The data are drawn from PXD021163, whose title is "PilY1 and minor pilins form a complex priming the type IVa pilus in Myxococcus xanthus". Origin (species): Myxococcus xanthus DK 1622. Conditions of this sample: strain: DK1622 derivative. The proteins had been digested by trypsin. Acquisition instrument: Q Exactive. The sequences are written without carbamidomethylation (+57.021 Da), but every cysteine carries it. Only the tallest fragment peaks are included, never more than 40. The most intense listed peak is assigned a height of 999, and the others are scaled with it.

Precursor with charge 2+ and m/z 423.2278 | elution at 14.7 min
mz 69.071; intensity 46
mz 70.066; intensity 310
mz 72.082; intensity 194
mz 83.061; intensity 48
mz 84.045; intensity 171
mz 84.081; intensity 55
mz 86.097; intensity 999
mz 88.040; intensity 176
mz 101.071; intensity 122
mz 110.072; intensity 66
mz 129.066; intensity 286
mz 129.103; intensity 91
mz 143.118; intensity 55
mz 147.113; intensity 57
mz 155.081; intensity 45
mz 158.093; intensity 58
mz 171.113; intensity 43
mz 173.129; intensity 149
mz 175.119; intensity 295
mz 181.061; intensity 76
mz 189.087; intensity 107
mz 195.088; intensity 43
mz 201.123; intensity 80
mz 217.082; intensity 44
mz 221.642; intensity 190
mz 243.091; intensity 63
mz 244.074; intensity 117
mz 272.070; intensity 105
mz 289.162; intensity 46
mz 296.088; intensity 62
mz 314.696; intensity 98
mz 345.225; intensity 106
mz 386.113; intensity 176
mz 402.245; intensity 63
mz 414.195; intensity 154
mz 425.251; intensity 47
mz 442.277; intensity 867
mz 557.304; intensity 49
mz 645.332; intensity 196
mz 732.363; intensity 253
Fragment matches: 86.097 (immonium L/I), 175.119 (y1), 732.363 (y8), 645.332 (y7), 84.045 (immonium E-H2O), 173.129 (a2), 201.123 (b2), 402.245 (y4), 158.093 (y1-NH3), 289.162 (y3)
Potential peptides:
1) ISGGELGGR, 99%
Elemental formula: C34H60N12O13
Error: +0.9 ppm
Backbone bonds with an ion: 5 of 8
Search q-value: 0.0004
Protein match: Response regulator (MXAN_3738, Q1D601)
Protein positions: 53-61
Measured neutral mass: 844.441 Da
Order not shown by the fragments: G3-E5